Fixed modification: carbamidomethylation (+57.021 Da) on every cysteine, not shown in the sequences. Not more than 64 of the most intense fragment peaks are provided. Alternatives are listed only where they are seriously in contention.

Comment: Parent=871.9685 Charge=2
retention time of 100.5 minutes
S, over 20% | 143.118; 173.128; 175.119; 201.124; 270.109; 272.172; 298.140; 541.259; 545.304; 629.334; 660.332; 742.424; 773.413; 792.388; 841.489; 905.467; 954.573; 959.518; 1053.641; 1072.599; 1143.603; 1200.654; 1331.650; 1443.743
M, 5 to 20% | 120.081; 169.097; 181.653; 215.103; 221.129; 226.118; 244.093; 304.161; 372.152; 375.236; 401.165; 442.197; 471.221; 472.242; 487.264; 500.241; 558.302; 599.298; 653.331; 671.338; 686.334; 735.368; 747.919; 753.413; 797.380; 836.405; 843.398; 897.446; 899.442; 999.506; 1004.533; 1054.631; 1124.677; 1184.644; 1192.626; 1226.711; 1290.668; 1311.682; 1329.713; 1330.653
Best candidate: SLVDQQLSVIDQLER
Conf.: 99%
Formula: C74H127N21O27 | Calculated monoisotopic mass: 1741.9210 Da | Precursor error: +0.8 ppm | Intensity explained: 36% | Backbone bonds with an ion: 10 of 14 | From protein: histidine kinase (Rv3365c, Q93IG6) | Residues: 429-443 | Precursor neutral mass: 1741.922 Da | Residues the ladder does not order: S1-L2, D4-Q5, S8-V9, Q12-L13
What each peak is: 175.119 [y1+] | 304.161 [y2+] | 545.304 [y4+] | 660.332 [y5+] | 773.413 [y6+] | 959.518 [y8+] | 1072.599 [y9+] | 1200.654 [y10+] | 1443.743 [y12+] | 201.124 [b2+] | 671.338 [b6+] | 1311.682 [y11-NH3+] | 653.331 [b6-H2O+] | 173.128 [a2+] | 372.152 [int DQQ] | 471.221 [int VDQQ]

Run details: Organism: Mycobacterium tuberculosis H37Rv. Digested with trypsin. Acquisition was done on Orbitrap Eclipse.